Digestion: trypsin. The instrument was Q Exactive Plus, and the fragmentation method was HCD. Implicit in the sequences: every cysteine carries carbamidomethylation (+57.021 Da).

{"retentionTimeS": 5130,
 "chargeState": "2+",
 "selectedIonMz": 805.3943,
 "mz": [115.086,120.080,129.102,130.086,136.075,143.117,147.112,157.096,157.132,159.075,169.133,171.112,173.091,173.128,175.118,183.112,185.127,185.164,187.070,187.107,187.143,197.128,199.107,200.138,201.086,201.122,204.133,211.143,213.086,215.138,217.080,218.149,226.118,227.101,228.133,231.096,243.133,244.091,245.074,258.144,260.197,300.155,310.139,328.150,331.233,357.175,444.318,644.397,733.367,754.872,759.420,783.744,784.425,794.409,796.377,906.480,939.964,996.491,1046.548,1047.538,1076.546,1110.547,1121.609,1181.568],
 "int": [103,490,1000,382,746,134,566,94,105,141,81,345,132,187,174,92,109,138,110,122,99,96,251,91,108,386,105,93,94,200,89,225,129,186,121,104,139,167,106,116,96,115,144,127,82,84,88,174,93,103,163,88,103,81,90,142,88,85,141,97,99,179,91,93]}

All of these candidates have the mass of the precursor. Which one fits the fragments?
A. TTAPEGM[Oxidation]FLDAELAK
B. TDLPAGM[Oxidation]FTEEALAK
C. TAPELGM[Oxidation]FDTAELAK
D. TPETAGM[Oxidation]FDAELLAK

Candidate D.

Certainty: 0.99
Marked peaks:
- 120.080: imm F
- 129.102: y1-H2O
- 130.086: y1-NH3
- 147.112: y1
- 171.112: a2
- 199.107: b2
- 200.138: y2-H2O
- 201.122: y2-NH3
- 218.149: y2
- 300.155: a3
- 310.139: b3-H2O
- 328.150: b3
- 331.233: y3
- 444.318: y4
- 644.397: y6
- 754.872: y14++
- 759.420: y7
- 796.377: precursor-H2O++
- 906.480: y8
- 1046.548: y10-CH4SO
- 1110.547: y10
- 1181.568: y11